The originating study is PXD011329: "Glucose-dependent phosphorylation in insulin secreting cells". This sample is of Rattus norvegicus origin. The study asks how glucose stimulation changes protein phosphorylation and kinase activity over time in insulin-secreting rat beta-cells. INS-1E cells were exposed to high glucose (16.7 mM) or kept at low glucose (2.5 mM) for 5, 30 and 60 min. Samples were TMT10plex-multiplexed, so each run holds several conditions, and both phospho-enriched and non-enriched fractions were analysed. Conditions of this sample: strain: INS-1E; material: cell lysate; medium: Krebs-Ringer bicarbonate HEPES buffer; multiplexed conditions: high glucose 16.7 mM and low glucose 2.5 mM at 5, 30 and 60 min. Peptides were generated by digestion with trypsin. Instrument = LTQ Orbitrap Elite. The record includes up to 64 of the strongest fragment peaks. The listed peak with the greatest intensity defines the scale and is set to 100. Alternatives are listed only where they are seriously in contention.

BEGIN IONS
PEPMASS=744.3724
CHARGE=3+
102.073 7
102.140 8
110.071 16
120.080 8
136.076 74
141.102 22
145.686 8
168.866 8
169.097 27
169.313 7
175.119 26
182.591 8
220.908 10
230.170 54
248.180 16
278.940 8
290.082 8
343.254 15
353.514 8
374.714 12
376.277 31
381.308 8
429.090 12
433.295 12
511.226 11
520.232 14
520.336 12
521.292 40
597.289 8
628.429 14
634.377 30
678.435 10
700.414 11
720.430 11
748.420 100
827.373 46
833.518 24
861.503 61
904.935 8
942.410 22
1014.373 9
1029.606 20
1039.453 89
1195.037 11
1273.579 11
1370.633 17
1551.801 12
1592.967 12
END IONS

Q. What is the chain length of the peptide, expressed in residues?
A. 16 residues.

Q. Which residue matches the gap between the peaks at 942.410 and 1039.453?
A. The spacing of 97.043 matches proline (P), whose residue mass is 97.053.

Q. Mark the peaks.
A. y1 (175.119) | y4 (597.289) | y6 (827.373) | y7 (942.410) | y8 (1039.453) | y8^2+ (520.232) | b2 (521.292) | b3 (634.377) | b4 (748.420) | b5 (861.503) | b7 (1029.606) | y8-H2O^2+ (511.226) | a4 (720.430) | int. PA-CO (141.102) | int. PA (169.097) | int. EC(cam) (290.082) | immonium Y (136.076) | whole tag (230.170)

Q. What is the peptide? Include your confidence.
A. (tmt)-YQLNLPAYPDTEC(cam)VYR
Confidence: secure

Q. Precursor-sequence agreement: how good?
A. Theoretical m/z 744.3717; mass error +1.0 ppm.

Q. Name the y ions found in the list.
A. y1, y4, y6, y7 and y8.